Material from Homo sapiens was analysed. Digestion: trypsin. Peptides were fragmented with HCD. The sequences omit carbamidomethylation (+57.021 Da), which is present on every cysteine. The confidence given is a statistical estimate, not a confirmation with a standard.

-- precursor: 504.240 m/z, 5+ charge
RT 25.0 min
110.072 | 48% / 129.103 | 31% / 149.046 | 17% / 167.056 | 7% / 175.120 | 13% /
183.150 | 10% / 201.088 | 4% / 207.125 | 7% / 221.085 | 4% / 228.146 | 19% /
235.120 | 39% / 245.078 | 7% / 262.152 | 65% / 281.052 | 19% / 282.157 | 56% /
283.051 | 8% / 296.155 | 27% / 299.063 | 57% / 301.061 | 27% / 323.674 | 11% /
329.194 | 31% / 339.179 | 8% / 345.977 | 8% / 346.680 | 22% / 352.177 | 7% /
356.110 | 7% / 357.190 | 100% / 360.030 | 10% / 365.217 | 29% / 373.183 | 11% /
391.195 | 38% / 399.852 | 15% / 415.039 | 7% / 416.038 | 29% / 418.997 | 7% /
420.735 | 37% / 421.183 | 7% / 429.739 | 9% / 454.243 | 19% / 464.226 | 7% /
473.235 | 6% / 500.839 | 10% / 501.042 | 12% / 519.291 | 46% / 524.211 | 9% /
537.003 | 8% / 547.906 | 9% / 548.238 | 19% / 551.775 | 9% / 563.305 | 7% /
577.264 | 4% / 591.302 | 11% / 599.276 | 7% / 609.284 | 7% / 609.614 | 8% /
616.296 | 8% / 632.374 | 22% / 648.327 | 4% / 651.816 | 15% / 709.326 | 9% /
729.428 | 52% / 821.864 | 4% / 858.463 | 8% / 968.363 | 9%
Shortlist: {"RAEPHTPSSHDAEEDEPLKESR": 0.99}
PTMs: none | Molecular formula: C103H161N33O41 | Explained intensity: 65% | Protein: Serine/threonine-protein phosphatase 6 regulatory ankyrin repeat subunit C (ANKRD52, Q8NB46) | Position in protein: 504-525 | Species: Homo sapiens | Precursor neutral mass: 2516.164 Da | Residues the ladder does not order: R1-A2, P7-H10, E14-D15
Peak annotations:
  110.07 H immonium
  175.12 y1+
  201.09 internal AE
  207.13 internal PH-CO
  228.15 b2+
  235.12 internal PH
  245.08 internal ED
  262.15 y2+
  296.16 b5++
  329.19 a3+
  339.18 b3-H2O+
  346.68 b6++
  357.19 b3+
  365.22 y6++
  373.18 y3-H2O+
  391.20 y3+
  420.74 y7-H2O++
  429.74 y7++
  454.24 b4+
  473.24 b9-H2O++
  500.84 prec-NH3^5
  501.04 prec-NH3^5 13C
  519.29 y4+
  524.21 internal PSSHD
  551.78 y9++
  563.31 a5+
  591.30 b5+
  599.28 b11-H2O++
  609.28 y16+++
  609.61 y16+++ 13C
  616.30 y10++
  632.37 y5+
  651.82 y11++
  709.33 y12++
  729.43 y6+